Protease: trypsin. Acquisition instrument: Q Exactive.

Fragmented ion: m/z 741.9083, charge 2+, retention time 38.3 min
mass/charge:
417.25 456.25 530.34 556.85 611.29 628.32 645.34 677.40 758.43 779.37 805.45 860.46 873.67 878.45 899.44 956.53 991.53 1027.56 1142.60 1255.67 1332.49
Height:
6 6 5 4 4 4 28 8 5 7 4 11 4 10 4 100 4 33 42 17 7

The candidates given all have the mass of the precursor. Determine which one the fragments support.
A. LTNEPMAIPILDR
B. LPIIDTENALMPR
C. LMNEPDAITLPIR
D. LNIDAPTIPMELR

Answer: D
Per candidate, the matched b and y ions number 0 for A, 0 for B, 0 for C and 8 for D.

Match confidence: almost certain
Interpreted peaks:
y3	417.25
b4	456.25
y5-17	628.32
y5	645.34
y6	758.43
y8	956.53
y9	1027.56
y10	1142.60
y11	1255.67